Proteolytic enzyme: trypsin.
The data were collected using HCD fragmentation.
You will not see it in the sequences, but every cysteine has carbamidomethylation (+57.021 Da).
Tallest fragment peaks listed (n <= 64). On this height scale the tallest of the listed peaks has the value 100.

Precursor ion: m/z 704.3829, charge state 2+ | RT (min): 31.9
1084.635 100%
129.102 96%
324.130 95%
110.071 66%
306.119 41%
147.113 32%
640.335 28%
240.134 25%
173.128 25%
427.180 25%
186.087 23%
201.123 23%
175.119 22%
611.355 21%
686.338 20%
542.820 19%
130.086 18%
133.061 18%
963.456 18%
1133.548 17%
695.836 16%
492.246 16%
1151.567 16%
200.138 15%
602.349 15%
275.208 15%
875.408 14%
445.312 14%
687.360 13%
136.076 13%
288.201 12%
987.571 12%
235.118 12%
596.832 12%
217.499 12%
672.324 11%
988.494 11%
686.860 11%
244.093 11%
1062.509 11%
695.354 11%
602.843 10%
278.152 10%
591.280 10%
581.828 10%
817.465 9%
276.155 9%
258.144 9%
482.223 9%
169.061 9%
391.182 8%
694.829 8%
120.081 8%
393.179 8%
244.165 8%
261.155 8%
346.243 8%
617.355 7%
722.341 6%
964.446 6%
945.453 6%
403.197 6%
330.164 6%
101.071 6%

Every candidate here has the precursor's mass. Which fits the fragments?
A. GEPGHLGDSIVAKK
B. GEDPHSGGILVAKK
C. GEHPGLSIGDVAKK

The answer is C. The number of matched b and y ions is 11 for A, 9 for B and 16 for C.

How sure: 99%
Annotation: 110.07 [imm(H)], 129.10 [y1-18], 130.09 [y1-17], 147.11 [y1], 169.06 [b2-18], 173.13 [LS-28 internal], 200.14 [AK internal], 201.12 [LS internal], 235.12 [HP internal], 240.13 [GLS-18 internal], 258.14 [GLS internal], 275.21 [y2], 306.12 [b3-18], 324.13 [b3], 346.24 [y3], 445.31 [y4], 482.22 [b10^2+], 542.82 [y11^2+], 591.28 [b6], 602.35 [y12-18^2+], 602.84 [y12-17^2+], 611.36 [y12^2+], 617.36 [y6], 817.47 [y8], 945.45 [b10-18], 963.46 [b10], 987.57 [y10], 1062.51 [b11], 1084.64 [y11], 1133.55 [b12]